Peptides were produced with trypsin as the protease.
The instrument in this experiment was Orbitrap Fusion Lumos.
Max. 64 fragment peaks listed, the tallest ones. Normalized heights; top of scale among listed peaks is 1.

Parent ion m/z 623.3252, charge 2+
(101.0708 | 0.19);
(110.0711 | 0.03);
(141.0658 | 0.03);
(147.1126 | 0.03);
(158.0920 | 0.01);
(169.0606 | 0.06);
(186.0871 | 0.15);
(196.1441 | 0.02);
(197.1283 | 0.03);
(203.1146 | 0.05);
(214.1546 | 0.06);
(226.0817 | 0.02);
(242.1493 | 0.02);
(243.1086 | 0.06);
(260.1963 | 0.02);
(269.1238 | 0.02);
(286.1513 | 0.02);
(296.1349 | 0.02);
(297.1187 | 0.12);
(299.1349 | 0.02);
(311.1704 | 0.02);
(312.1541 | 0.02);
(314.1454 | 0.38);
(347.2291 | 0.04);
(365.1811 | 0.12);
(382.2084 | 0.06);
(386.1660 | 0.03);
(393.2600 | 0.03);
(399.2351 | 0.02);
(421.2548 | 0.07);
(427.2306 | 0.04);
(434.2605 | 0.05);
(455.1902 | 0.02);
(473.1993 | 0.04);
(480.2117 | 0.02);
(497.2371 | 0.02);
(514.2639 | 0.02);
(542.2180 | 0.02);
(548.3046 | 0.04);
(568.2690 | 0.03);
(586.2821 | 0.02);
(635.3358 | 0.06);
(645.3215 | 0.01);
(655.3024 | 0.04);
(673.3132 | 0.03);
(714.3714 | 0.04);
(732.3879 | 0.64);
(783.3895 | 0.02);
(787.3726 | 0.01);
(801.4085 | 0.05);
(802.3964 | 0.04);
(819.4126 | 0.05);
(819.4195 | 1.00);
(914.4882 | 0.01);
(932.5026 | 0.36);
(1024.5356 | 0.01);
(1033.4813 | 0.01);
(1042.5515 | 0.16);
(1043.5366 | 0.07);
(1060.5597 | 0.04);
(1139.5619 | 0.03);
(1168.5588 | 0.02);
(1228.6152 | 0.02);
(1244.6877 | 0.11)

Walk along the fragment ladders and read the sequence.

Neutral mass 1244.636 Da (precursor m/z 623.3252, 2+).

y ladder from the C-terminus, baseline water + proton = 19.018:
y1 147.1126: +128.0948 = K
y2 260.1963: +113.0837 = L/I
y3 347.2291: +87.0328 = S
y4 434.2605: +87.0314 = S
y5 548.3046: +114.0441 = N
y6 635.3358: +87.0312 = S
y7 732.3879: +97.0521 = P
y8 819.4195: +87.0316 = S
y9 932.5026: +113.0831 = L/I
y10 1060.5597: +128.0571 = Q
Whole peptide (MH+) minus the last y ion: 185.08 = a gap consistent with A + N, or G + Q

With a proton (1.007) as the starting point, the b ladder from the N-terminus reads:
b2 186.0871: +185.0798 = a gap consistent with A + N, or G + Q
b3 314.1454: +128.0583 = Q
b4 427.2306: +113.0852 = L/I
b5 514.2639: +87.0333 = S

These steps get as far as (185.0798 Da)QLSPSNSSLK, leaving the gaps open. L = Leu or Ile.

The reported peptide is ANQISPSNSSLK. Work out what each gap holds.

185.0798 Da is AN, whose residues add up to 185.080.
Whole peptide: calculated 1244.636 Da, measured 1244.636.

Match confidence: high
Identified fragments:
147.1126 → y1
260.1963 → y2
347.2291 → y3
434.2605 → y4
548.3046 → y5
635.3358 → y6
732.3879 → y7
819.4195 → y8
932.5026 → y9
1060.5597 → y10
186.0871 → b2
314.1454 → b3
427.2306 → b4
514.2639 → b5
714.3714 → y7-H2O
801.4085 → y8-H2O
802.3964 → y8-NH3
914.4882 → y9-H2O
1042.5515 → y10-H2O
1043.5366 → y10-NH3
169.0606 → b2-NH3
296.1349 → b3-H2O
297.1187 → b3-NH3
497.2371 → b5-NH3
158.0920 → a2
286.1513 → a3
399.2351 → a4
214.1546 → QI-CO internal
242.1493 → QI internal
243.1086 → NQ internal
299.1349 → PSN internal
386.1660 → SPSN internal
473.1993 → PSNSS internal
586.2821 → PSNSSL internal
101.0708 → Imm-Q